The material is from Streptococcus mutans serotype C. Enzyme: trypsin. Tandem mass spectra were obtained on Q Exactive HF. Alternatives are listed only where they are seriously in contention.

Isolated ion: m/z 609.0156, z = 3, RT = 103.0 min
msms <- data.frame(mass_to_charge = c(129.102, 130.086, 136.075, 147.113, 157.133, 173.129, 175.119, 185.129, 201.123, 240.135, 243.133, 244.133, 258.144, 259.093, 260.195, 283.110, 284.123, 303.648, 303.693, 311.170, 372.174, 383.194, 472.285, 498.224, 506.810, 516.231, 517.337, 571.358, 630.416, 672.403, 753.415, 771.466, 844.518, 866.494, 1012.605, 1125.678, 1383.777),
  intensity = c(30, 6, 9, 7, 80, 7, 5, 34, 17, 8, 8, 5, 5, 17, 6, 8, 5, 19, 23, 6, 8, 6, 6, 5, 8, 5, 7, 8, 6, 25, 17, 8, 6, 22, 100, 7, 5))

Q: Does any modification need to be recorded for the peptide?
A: No, none to report.

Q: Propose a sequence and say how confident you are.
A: AIGSIEEIPADVLKEIK (confident)

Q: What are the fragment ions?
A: 129.102: y1-H2O; 130.086: y1-NH3; 147.113: y1; 157.133: a2; 173.129: internal-SI-CO; 185.129: b2; 201.123: internal-SI; 240.135: internal-KE-H2O; 243.133: internal-IE; 258.144: internal-KE; 259.093: internal-EE; 260.195: y2; 284.123: internal-PAD; 311.170: b4-H2O; 372.174: internal-IEE; 383.194: internal-PADV; 506.810: y9 2+; 517.337: y4; 630.416: y5; 844.518: y7; 1012.605: y9; 1125.678: y10; 1383.777: y12

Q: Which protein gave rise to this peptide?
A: Proline--tRNA ligase (proS, Q8DSJ9), residues 229 to 245.

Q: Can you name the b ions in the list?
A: b2.